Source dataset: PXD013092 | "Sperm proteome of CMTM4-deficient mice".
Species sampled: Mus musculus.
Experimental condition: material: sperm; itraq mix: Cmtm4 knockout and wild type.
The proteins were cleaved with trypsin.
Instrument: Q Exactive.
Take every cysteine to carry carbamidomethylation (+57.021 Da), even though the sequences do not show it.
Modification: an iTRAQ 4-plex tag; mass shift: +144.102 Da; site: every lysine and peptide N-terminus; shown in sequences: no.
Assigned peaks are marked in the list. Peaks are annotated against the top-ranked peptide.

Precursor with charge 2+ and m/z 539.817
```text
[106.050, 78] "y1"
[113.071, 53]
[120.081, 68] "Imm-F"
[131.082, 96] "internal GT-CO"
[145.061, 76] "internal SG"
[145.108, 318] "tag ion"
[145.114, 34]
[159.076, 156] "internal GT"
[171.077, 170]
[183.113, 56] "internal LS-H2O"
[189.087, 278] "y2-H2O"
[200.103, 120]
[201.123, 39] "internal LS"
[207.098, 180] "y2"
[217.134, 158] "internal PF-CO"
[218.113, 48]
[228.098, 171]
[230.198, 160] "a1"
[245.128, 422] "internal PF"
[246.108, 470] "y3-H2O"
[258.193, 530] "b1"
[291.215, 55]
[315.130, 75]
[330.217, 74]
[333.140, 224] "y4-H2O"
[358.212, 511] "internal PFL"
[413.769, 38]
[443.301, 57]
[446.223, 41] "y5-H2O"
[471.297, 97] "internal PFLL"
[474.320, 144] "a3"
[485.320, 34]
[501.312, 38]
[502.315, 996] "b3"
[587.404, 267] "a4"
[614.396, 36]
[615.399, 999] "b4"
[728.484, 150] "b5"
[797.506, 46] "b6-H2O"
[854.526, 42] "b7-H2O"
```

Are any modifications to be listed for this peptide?
Nope.

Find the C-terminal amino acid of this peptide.
Serine, symbol S.

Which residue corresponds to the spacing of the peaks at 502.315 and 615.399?
Here the gap is 113.084, a match for leucine or isoleucine (L/I) with its residue mass of 113.084.

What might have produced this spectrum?
IPFLLSGTS
Reliability: firm, 99%
Runners-up: none found

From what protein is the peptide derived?
Trifunctional enzyme subunit beta, mitochondrial (Hadhb, Q99JY0), residues 63 to 71.